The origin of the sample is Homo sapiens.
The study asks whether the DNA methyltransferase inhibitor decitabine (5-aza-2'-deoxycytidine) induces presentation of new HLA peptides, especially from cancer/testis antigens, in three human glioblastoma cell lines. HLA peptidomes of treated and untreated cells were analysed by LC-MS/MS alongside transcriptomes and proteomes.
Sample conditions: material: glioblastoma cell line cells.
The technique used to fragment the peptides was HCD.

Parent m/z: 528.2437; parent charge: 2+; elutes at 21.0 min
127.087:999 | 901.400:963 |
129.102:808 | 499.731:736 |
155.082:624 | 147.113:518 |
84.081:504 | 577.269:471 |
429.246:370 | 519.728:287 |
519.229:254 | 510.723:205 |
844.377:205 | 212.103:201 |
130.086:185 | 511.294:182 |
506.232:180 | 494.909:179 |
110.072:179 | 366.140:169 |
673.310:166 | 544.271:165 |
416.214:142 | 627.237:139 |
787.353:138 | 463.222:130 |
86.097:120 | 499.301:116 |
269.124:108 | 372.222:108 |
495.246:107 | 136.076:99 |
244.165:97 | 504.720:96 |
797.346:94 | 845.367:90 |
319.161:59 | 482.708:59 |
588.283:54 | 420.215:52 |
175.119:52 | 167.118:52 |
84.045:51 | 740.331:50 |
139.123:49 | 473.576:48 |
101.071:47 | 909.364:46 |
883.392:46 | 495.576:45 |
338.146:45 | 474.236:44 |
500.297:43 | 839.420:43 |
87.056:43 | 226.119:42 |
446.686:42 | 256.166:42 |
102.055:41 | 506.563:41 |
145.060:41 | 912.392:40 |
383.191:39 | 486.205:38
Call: GPGGNEDGPQK
Probability correct: 0.99
Competing matches: none close
Monoisotopic mass: 1054.4680 Da | Mass error: +4.6 ppm | Share of listed intensity explained: 70% | Backbone bonds with an ion: 9 of 10 | Protein: E3 ubiquitin-protein ligase TRIM47 (TRIM47, Q96LD4) | Protein positions: 386-396 | Residues whose order the peaks leave open: P9-Q10
Assignments: y(1) 147.113; y(3) 372.222; y(4) 429.246; y(5) 544.271; y(6) 673.310; y(7) 787.353; y(8) 844.377; y(9) 901.400; y(10)++ 499.731; b(2) 155.082; b(3) 212.103; b(4) 269.124; b(7) 627.237; b(10) 909.364; y(1)-H2O 129.102; y(1)-NH3 130.086; y(9)-H2O 883.392; b(5)-NH3 366.140; a(2) 127.087; precursor-H2O++ 519.229; precursor-NH3++ 519.728; PQ internal 226.119; immonium E-H2O 84.045; immonium K-NH3 84.081; immonium N 87.056; immonium Q 101.071; immonium E 102.055